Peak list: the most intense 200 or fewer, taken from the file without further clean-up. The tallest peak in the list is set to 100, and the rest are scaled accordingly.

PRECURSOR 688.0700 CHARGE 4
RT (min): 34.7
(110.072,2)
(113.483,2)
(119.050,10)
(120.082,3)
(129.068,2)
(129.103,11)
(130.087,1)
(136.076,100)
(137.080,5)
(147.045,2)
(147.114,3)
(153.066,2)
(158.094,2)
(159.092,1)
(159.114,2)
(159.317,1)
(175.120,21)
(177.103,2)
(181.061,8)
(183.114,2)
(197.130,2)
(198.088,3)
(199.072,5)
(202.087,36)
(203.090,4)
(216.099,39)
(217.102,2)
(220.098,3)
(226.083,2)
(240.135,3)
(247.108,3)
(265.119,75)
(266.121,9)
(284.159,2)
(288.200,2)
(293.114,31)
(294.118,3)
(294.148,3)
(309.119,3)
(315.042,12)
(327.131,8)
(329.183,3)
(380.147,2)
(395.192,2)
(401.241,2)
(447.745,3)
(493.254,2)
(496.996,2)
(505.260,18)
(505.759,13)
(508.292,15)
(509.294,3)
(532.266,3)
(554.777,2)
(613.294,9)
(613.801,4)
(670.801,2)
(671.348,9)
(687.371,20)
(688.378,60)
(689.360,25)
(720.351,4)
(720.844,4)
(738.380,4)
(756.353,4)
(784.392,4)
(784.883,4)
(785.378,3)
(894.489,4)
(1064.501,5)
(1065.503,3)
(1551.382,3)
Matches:
- YESQLSTNEEKVDTDDRTEGYLR isolated at M+1, 0.60
- YESQ[+0.9840]LSTNEEKVDTDDRTEGYLR, 0.25
Measured neutral mass: 2748.251 Da (M+1 peak)
Peak identities (best match):
* 136.08 = Imm-Y
* 137.08 = Imm-Y isotope
* 158.09 = y1-NH3
* 175.12 = y1
* 198.09 = SQ-H2O internal
* 216.10 = SQ internal
* 217.10 = SQ internal isotope
* 265.12 = a2
* 266.12 = a2 isotope
* 288.20 = y2
* 293.11 = b2
* 294.12 = b2 isotope
* 329.18 = SQL internal
* 380.15 = b3
* 447.75 = y7^2+
* 505.26 = y8^2+
* 505.76 = y8^2+ isotope
* 508.29 = y4
* 509.29 = y4 isotope
* 613.29 = y10^2+
* 613.80 = y10^2+ isotope
* 670.80 = y11^2+
* 720.35 = y12^2+
* 738.38 = y6
* 784.39 = y13^2+
* 894.49 = y7
* 1064.50 = y18^2+

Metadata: Origin (species): Homo sapiens. The sample was digested using trypsin. Tandem mass spectra were obtained by HCD.